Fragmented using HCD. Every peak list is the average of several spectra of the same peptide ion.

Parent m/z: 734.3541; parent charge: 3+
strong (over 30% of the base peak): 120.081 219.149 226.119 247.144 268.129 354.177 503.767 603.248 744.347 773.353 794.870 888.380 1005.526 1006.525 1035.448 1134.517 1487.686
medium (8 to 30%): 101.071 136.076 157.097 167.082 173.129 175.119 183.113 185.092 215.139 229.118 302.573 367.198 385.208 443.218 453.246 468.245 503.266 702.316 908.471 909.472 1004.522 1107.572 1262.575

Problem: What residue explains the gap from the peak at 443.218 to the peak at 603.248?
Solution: Observed difference: 160.030. Matching residue: cysteine (C) with carbamidomethylation. Residue mass: 160.031.

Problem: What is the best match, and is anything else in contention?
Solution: LDPSTVTPQQVFDAVC(cam)HMR (almost certain, 99%)

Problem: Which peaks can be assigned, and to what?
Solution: 1035.448 -> y8; 744.347 -> y12 2+; 247.144 -> internal VF; 888.380 -> y7; 773.353 -> y6; 120.081 -> imm F; 219.149 -> internal VF-CO; 226.119 -> internal PQ; 354.177 -> internal PQQ; 1134.517 -> y9; 603.248 -> y4; 1487.686 -> y12; 794.870 -> y13 2+; 185.092 -> internal PS; 1262.575 -> y10; 503.266 -> internal QQVF; 175.119 -> y1; 702.316 -> y5; 157.097 -> internal PS-CO; 229.118 -> b2; 101.071 -> imm Q; 453.246 -> internal PQQV; 443.218 -> y3; 167.082 -> internal PS-H2O; 385.208 -> internal PSTV